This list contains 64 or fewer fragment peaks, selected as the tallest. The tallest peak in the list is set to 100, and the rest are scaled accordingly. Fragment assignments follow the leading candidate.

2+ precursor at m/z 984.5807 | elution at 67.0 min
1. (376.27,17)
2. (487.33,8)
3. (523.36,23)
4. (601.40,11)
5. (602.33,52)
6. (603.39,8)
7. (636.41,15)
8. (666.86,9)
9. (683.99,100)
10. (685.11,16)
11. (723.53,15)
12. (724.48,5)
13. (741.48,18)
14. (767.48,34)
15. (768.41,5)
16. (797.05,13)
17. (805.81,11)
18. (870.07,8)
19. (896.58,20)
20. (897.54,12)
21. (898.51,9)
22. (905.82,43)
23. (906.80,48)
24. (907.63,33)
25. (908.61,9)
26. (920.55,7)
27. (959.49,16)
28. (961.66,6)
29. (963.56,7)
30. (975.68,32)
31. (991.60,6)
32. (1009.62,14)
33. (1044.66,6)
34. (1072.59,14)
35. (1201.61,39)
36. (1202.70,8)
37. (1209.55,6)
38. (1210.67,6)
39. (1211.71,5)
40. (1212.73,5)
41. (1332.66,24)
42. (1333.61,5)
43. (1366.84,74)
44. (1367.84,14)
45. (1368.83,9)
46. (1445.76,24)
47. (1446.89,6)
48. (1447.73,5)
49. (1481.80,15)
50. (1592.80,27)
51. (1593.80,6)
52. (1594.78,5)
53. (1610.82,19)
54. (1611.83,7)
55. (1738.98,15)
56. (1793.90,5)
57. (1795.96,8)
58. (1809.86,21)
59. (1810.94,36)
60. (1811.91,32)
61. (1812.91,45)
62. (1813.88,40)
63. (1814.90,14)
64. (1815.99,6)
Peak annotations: y1 376.27; b2 487.33; y2 523.36; b6++ 601.40; b3 602.33; b3 M+1 603.39; y3 636.41; b7++ 666.86; y7++ 683.99; b8++ 723.53; y8++ 741.48; y4 767.48; y4 M+1 768.41; b9++ or y9-H2O++ 797.05; y9++ 805.81; y5 896.58; y5 M+1 897.54; b4 959.49; prec-H2O++ 975.68; y6-H2O 991.60; y6 1009.62; a5 1044.66; b5 1072.59; b6 1201.61; b6 M+1 1202.70; b7 1332.66; b7 M+1 1333.61; y7 1366.84; y7 M+1 1367.84; b8 1445.76; b8 M+1 1446.89; y8 1481.80; b9 1592.80; y9 1610.82; y9 M+1 1611.83
Ranked matches:
* [+229.1629]-QEDK[+229.1629]LEMLFK[+229.1629], probability 0.99
PTMs: a TMT 6/10/11-plex tag on the N-terminus, a TMT 6/10/11-plex tag on K4 and a TMT 6/10/11-plex tag on K10 | Molecular formula: C81[13C]12H153N16[15N]3O24S | Calculated mass: 1967.1370 Da | Precursor error: +5.0 ppm | Share of listed intensity explained: 61% | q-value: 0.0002 | From protein: SEC24 homolog C, COPII coat complex component (Sec24c, G3X972) | Protein positions: 1056-1065 | Neutral mass: 1967.147 Da

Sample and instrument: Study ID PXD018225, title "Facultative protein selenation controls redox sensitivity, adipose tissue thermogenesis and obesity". Organism: Mus musculus. Tissue homogenized with TCEP and iodoacetamide or NEM alkylation, LysC/trypsin digestion, C18 SPE; nanoLC C18 180 min gradient, data-dependent MS/MS on Orbitrap (Fusion/Velos), some experiments with TMT SPS-MS3 quantitation. Cleaved with trypsin. The peptide ions were fragmented by CID; the mass spectrometer was LTQ Orbitrap Velos. Fragment m/z values are accurate only to about 0.5.